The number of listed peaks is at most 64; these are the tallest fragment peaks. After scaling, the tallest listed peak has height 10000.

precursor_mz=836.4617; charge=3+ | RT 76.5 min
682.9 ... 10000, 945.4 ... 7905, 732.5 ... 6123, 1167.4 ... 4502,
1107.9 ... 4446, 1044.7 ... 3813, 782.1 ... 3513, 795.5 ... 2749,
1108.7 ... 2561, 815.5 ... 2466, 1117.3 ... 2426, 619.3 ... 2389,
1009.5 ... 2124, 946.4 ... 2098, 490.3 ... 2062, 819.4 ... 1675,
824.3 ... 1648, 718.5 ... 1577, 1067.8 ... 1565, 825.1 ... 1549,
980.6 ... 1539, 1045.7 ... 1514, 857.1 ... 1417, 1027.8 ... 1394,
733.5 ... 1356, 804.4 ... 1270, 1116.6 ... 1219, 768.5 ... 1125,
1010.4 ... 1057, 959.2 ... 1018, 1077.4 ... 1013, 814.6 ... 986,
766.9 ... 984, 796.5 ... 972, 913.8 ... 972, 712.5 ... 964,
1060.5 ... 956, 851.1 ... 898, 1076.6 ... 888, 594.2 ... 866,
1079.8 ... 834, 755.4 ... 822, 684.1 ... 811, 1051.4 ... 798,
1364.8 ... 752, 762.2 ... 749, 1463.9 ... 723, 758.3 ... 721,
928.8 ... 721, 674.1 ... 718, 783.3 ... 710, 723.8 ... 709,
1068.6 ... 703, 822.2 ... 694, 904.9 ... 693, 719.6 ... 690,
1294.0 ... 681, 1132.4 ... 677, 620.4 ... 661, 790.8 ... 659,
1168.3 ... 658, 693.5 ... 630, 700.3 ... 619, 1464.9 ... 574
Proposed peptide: LLEPTQLPSEANAVVINVETLTR
Chance of being right: 99%
Runners-up: none found
Modifications: none; Molecular formula: C110H187N29O37; Precursor mass error: -0.4 ppm; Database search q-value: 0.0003; Species: Clostridioides difficile; Neutral mass: 2506.363 Da; Residues the ladder does not order: L1-E3, P4-Q6, P8-A13, I16-N17
Identified fragments: 490.3 y4; 619.3 y5; 718.5 y6; 1044.7 y9; 857.1 y16++; 913.8 y17++; 1076.6 y20++; 795.5 b7; 1364.8 b13; 682.9 b13++; 1463.9 b14; 732.5 b14++; 782.1 b15++; 1009.5 b19++; 1060.5 b20++; 1116.6 b21++; 1167.4 b22++; 814.6 y7-H2O; 815.5 y7-NH3; 1067.8 y20-H2O++; 674.1 b13-H2O++; 1107.9 b21-H2O++; 945.4 b18++ or y8; 620.4 y5 iso1; 719.6 y6 iso1; 796.5 b7 iso1; 1045.7 y9 iso1; 1464.9 b14 iso1

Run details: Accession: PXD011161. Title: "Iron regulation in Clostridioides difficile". Biological source: Clostridioides difficile 050-P50-2011. Experimental condition: material: cells (cytoplasmic proteome); genotype: wild type; treatment: high iron; dose: 15 µM iron; time: exponential growth phase; medium: Clostridium difficile minimal medium (CDMM). Cleaved with trypsin. Spectra were recorded on LTQ Orbitrap Elite using CID fragmentation. Fragment m/z values are accurate only to about 0.5.